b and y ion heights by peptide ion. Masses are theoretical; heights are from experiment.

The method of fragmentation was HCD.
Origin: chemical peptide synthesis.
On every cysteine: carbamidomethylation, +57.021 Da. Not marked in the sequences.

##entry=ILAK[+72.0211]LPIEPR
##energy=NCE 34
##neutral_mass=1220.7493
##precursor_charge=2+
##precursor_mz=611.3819
# ProductMz	I(rel)	Annotation
175.119	8.0	y1
227.175	22.9	b2
272.172	23.7	y2
298.213	4.8	b3
306.179	2.6	y5++
362.721	0.7	y6++
401.214	2.5	y3
462.779	0.6	y7++
498.298	0.4	y8++
498.329	10.7	b4
514.298	2.3	y4
611.351	100.0	y5
724.435	43.6	y6
924.551	21.6	y7
995.588	58.2	y8
1108.672	6.0	y9
END

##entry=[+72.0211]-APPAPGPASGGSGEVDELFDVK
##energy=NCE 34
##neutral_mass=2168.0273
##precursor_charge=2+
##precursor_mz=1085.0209
# ProductMz	I(rel)	Annotation
147.113	88.5	y1
241.118	99.1	b2
246.181	100.0	y2
338.171	58.2	b3
361.208	42.9	y3
409.208	15.3	b4
508.277	47.1	y4
621.361	25.1	y5
750.403	22.0	y6
803.883	14.7	y16++
865.430	17.9	y7
880.921	79.8	y18++
964.499	14.0	y8
1013.492	71.5	y21++
1150.563	14.0	y10
1237.595	22.1	y11
1351.638	28.7	y13
1438.670	37.5	y14
1606.760	11.4	y16
1663.781	12.5	y17
1760.834	47.4	y18
END

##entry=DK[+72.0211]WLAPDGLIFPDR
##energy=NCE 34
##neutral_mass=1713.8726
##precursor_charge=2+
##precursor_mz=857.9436
# ProductMz	I(rel)	Annotation
175.119	23.5	y1
290.146	1.2	y2
316.150	86.5	b2
387.199	21.5	y3
502.230	56.3	b3
515.272	1.2	y9++
534.267	15.9	y4
550.790	0.9	y10++
615.314	11.0	b4
647.351	4.8	y5
686.351	6.8	b5
760.435	1.5	y6
800.430	0.9	y13++
817.457	44.7	y7
932.484	6.7	y8
1029.536	100.0	y9
1100.573	57.6	y10
1213.658	30.0	y11
1399.737	15.9	y12
END

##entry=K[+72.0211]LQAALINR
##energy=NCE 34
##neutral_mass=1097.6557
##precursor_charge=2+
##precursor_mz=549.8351
# ProductMz	I(rel)	Annotation
175.119	18.4	y1
289.162	7.8	y2
314.207	20.3	b2
402.246	14.5	y3
442.266	13.5	b3
513.303	1.9	b4
515.330	11.9	y4
584.340	1.6	b5
586.367	26.4	y5
657.404	51.5	y6
785.463	100.0	y7
898.547	26.7	y8
END

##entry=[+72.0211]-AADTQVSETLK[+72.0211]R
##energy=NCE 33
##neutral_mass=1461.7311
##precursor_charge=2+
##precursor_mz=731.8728
# ProductMz	I(rel)	Annotation
144.066	17.0	b1
175.119	33.4	y1
215.103	31.2	b2
330.130	37.8	b3
375.235	10.1	y2
431.177	24.9	b4
488.319	9.4	y3
559.236	6.5	b5
589.367	22.2	y4
658.304	11.3	b6
660.344	3.2	y11++
718.409	15.0	y5
805.441	100.0	y6
904.510	59.5	y7
1032.568	24.0	y8
1133.616	11.4	y9
1248.643	7.3	y10
END

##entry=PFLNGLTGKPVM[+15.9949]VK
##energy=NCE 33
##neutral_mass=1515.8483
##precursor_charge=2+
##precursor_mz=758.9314
# ProductMz	I(rel)	Annotation
147.113	35.2	y1
245.128	100.0	b2
246.181	14.6	y2
358.213	18.5	b3
393.217	8.3	y3
589.338	42.9	y5
774.454	14.5	y7
875.502	22.7	y8
1045.607	20.6	y10
END

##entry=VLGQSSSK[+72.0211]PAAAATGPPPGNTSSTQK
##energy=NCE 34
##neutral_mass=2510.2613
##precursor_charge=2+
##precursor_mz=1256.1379
# ProductMz	I(rel)	Annotation
1016.501	49.9	y10
1113.553	99.0	y11
1170.575	100.0	y12
1342.660	33.2	y14
1652.824	75.9	y18
END

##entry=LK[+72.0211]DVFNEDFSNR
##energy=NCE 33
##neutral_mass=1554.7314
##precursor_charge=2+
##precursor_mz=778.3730
# ProductMz	I(rel)	Annotation
175.119	33.8	y1
289.162	5.1	y2
314.207	42.1	b2
376.194	7.5	y3
429.234	54.3	b3
523.262	30.3	y4
528.303	5.8	b4
638.289	11.3	y5
675.371	100.0	b5
767.332	9.9	y6
881.375	29.4	y7
1028.443	47.1	y8
1127.512	26.7	y9
1242.539	70.4	y10
END

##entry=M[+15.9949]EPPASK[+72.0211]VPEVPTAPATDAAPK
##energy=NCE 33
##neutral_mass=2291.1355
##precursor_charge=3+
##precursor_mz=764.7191
# ProductMz	I(rel)	Annotation
147.113	13.7	y1
244.166	15.5	y2
277.085	9.6	b2
315.203	4.1	y3
374.138	4.0	b3
385.706	10.0	y8++
386.240	7.1	y4
520.275	17.7	y11++
542.228	10.6	b5
602.314	4.1	y6
629.260	3.3	b6
673.352	4.1	y7
682.856	4.4	y14++
770.404	51.9	y8
829.376	19.0	b7
841.441	13.7	y9
928.444	51.5	b8
942.489	15.8	y10
1008.536	3.4	y20++
1039.542	100.0	y11
1138.610	8.9	y12
1154.540	4.4	b10
1253.608	7.2	b11
1364.706	16.6	y14
END

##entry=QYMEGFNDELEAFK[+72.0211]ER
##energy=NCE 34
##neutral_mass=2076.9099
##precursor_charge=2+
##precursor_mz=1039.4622
# ProductMz	I(rel)	Annotation
175.119	53.3	y1
292.129	57.9	b2
304.162	28.7	y2
423.170	35.5	b3
504.278	47.1	y3
552.212	4.3	b4
609.234	2.9	b5
651.346	50.3	y4
722.383	100.0	y5
851.426	77.1	y6
964.510	68.4	y7
1093.552	77.4	y8
1208.579	64.0	y9
1322.622	95.0	y10
1469.691	37.5	y11
1526.712	98.6	y12
1655.755	45.1	y13
1786.795	31.6	y14
END

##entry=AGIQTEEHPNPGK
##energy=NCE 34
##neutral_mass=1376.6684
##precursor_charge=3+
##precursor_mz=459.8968
# ProductMz	I(rel)	Annotation
129.066	11.4	b2
147.113	22.0	y1
204.134	17.4	y2
242.150	15.7	b3
256.645	5.4	y5++
301.187	100.0	y3
325.174	8.3	y6++
389.696	4.6	y7++
415.230	15.3	y4
454.217	4.9	y8++
504.741	25.8	y9++
512.283	81.4	y5
568.770	8.2	y10++
625.312	1.9	y11++
649.342	13.4	y6
653.823	2.8	y12++
778.384	12.5	y7
907.427	12.2	y8
1008.474	22.3	y9
1136.533	3.5	y10
END

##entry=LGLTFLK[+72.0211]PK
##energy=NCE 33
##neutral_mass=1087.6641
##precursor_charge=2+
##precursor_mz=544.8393
# ProductMz	I(rel)	Annotation
147.113	14.5	y1
171.113	34.7	b2
244.166	89.3	y2
284.197	15.7	b3
352.721	5.2	y5++
385.245	6.2	b4
444.282	60.1	y3
532.313	9.3	b5
557.366	45.1	y4
704.434	73.0	y5
805.482	100.0	y6
918.566	16.5	y7
975.587	57.6	y8
END

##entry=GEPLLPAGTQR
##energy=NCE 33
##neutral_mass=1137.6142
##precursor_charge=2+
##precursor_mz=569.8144
# ProductMz	I(rel)	Annotation
175.119	16.8	y1
187.071	3.0	b2
284.124	6.3	b3
315.172	5.6	y6++
371.714	3.1	y7++
397.208	5.1	b4
461.247	2.5	y4
476.782	3.4	y9++
510.292	5.9	b5
532.284	1.0	y5
629.337	100.0	y6
742.421	18.1	y7
855.505	6.8	y8
952.557	9.8	y9
END

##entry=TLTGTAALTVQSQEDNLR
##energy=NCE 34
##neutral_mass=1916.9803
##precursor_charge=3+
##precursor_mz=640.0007
# ProductMz	I(rel)	Annotation
175.119	100.0	y1
215.139	60.8	b2
288.203	16.5	y2
402.246	10.6	y3
646.315	16.1	y5
774.374	23.1	y6
861.406	45.2	y7
989.465	23.9	y8
END